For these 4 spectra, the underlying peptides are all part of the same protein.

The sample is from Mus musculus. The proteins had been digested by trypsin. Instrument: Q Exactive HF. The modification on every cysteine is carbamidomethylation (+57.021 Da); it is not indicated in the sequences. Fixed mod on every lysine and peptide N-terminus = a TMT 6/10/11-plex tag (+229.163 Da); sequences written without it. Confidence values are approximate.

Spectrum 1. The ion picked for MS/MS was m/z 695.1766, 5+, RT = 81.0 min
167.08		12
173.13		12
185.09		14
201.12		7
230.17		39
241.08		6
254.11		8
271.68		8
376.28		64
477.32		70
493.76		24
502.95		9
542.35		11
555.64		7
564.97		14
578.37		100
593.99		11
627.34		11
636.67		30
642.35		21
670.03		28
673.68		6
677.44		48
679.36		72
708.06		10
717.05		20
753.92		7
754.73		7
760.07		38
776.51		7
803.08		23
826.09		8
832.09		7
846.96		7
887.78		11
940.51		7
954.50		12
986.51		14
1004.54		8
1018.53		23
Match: NREELDKYWSQQIEESTTVVTTK 99%
Assignments:
173.13: TV-28 internal
201.12: TV internal
230.17: tag ion
376.28: y(1)
477.32: y(2)
493.76: b(6)^2+
502.95: b(8)^3+
564.97: b(9)^3+
578.37: y(3)
593.99: b(10)^3+
636.67: b(11)^3+
677.44: y(4)
679.36: b(12)^3+
717.05: b(13)^3+
753.92: b(8)^2+
760.07: b(14)^3+
776.51: y(5)
803.08: b(15)^3+
832.09: b(16)^3+
846.96: b(9)^2+
954.50: b(11)^2+
986.51: b(6)
1018.53: b(12)^2+

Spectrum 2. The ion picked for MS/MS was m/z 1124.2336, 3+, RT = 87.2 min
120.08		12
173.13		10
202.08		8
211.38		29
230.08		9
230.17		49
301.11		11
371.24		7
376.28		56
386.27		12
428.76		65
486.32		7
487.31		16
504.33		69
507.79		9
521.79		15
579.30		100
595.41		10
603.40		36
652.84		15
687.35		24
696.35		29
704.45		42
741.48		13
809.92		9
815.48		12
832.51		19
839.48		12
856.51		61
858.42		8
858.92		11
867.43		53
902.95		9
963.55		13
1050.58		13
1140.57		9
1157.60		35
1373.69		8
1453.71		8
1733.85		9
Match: RLLEDGEDFSLNDALDSSNSMQTVQK 99%
Assignments:
120.08: imm. F
202.08: SN internal
230.08: ND internal
230.17: tag ion
301.11: NDA internal
371.24: b(4)^2+
376.28: y(1)
386.27: b(1)
428.76: b(5)^2+
486.32: y(2)-18
487.31: y(2)-17
504.33: y(2)
521.79: b(7)^2+
579.30: b(8)^2+
595.41: b(3)-17
603.40: y(3)
652.84: b(9)^2+
687.35: b(10)-18^2+
696.35: b(10)^2+
704.45: y(4)
741.48: b(4)
809.92: b(12)^2+
815.48: y(5)-17
832.51: y(5)
839.48: b(5)-17
856.51: b(5)
858.42: b(13)-18^2+
858.92: b(13)-17^2+
867.43: b(13)^2+
902.95: b(14)^2+
963.55: y(6)
1050.58: y(7)
1140.57: b(8)-17
1157.60: b(8)
1373.69: b(10)-18
1453.71: y(11)
1733.85: b(13)

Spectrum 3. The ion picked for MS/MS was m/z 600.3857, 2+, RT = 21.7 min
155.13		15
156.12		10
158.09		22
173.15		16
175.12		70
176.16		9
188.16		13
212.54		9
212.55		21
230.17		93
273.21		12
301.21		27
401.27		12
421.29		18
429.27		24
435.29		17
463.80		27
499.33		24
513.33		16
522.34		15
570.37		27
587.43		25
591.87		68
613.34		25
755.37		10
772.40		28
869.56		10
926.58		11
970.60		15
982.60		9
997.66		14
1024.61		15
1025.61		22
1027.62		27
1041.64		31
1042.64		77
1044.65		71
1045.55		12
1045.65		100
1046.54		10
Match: KGPQGVR 85%
Assignments:
158.09: y(1)-17
175.12: y(1)
230.17: tag ion
435.29: b(4)^2+
463.80: b(5)^2+
513.33: b(6)^2+
587.43: b(1)
591.87: prec-17^2+
613.34: y(6)
869.56: b(4)
926.58: b(5)

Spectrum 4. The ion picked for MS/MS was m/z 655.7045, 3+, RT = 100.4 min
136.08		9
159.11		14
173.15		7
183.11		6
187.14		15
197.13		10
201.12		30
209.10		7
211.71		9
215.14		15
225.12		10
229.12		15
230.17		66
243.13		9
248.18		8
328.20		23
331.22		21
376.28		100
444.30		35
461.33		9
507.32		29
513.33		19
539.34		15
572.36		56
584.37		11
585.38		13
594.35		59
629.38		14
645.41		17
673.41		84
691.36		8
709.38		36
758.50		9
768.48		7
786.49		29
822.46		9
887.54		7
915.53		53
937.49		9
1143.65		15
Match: TLQTLEIDLDSMK 99%
Assignments:
187.14: TL-28 internal
197.13: TL-18 internal
201.12: ID-28 internal
215.14: TL internal
225.12: LE-18 internal
229.12: ID internal
230.17: tag ion
243.13: LE internal
331.22: b(1)
376.28: y(1)
444.30: b(2)
507.32: y(2)
572.36: b(3)
594.35: y(3)
645.41: a(4)
673.41: b(4)
691.36: y(4)-18
709.38: y(4)
758.50: a(5)
768.48: b(5)-18
786.49: b(5)
822.46: y(5)
887.54: a(6)
915.53: b(6)
937.49: y(6)
1143.65: b(8)

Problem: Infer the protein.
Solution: Keratin, type I cytoskeletal 18 (Krt18, P05784).

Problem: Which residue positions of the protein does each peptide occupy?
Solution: KGPQGVR (111-117), NREELDKYWSQQIEESTTVVTTK (256-278), TLQTLEIDLDSMK (295-307), RLLEDGEDFSLNDALDSSNSMQTVQK (375-400).

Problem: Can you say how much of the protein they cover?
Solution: Out of 423 residues, 69; that is 16%.